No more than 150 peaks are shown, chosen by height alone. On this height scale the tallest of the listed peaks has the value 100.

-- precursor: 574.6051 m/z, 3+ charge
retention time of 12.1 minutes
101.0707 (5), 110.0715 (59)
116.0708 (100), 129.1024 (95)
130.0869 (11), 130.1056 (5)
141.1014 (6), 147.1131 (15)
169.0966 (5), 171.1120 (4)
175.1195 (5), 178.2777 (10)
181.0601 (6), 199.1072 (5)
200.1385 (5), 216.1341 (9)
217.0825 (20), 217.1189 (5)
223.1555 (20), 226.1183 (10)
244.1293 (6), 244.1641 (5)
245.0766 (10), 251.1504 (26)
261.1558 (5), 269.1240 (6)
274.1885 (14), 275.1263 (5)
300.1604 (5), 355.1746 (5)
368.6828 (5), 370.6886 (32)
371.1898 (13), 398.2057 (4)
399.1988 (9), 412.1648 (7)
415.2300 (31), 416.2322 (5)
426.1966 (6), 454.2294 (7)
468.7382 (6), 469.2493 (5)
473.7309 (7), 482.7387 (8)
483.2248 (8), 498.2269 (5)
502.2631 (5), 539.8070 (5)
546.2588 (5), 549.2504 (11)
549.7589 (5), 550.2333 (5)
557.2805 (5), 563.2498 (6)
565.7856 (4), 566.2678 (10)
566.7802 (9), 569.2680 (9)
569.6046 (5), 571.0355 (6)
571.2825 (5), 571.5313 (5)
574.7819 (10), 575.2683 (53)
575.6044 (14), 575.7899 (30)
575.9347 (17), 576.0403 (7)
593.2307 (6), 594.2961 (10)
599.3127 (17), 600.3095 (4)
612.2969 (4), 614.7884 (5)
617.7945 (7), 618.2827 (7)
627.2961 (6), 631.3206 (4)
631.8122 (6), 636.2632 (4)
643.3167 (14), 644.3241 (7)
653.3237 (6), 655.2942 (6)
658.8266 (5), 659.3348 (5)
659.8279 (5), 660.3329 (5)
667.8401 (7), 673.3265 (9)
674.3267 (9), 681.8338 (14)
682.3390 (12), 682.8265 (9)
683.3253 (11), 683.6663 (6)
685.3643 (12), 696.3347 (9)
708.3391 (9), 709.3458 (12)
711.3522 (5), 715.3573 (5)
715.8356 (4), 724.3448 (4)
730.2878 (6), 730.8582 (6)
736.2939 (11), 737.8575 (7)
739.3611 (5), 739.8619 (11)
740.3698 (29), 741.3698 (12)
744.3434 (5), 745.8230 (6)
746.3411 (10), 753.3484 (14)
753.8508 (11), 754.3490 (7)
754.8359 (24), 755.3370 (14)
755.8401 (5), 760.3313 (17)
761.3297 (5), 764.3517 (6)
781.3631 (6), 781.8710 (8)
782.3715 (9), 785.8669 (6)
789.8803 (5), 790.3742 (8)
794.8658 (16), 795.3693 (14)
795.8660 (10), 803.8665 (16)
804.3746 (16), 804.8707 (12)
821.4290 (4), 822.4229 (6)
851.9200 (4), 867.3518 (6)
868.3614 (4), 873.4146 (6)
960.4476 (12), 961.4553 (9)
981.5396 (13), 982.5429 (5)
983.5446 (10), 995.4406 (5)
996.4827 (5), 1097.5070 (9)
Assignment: DEGPGHHHKPGLGEGTP
P(correct): 99%
Other contenders: none
Molecular formula: C73H108N24O25
Precursor mass error: +1.0 ppm
Cleavages seen: 8 of 16
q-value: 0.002
From protein: Protein S100-A9 (S100A9, P06702)
Protein positions: 98-114
Peptide ends: one end was not made by the enzyme
Order not shown by the fragments: D1-E2, G3-H6, P10-L12, G13-G15
Peak identities: 116.07 is y(1) | 217.12 is y(2) | 739.36 is y(15)++ | 245.08 is b(2) | 593.23 is b(6) | 730.29 is b(7) | 867.35 is b(8) | 995.44 is b(9) | 498.23 is b(9)++ | 631.81 is b(12)++ | 753.35 is b(15)++ | 803.87 is b(16)++ | 199.11 is y(2)-H2O | 612.30 is y(7)-H2O | 709.35 is y(8)-H2O | 653.32 is y(13)-H2O++ | 730.86 is y(15)-NH3++ | 566.27 is b(11)-H2O++ | 715.84 is b(14)-H2O++ | 744.34 is b(15)-H2O++ | 794.87 is b(16)-H2O++ | 217.08 is a(2) | 454.23 is PGLGE internal | 110.07 is immonium H | 753.85 is b(15)++ iso1 | 754.35 is b(15)++ iso2 | 795.37 is b(16)-H2O++ iso1 | 795.87 is b(16)-H2O++ iso2 | 804.37 is b(16)++ iso1 | 804.87 is b(16)++ iso2 | 868.36 is b(8) iso1

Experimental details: Organism: Homo sapiens. Recorded for this sample: material: sperm; extract: acid-extracted protamines, gel bands of protamine 1 and 2. enzyme=trypsin. The instrument used was Orbitrap Fusion Lumos.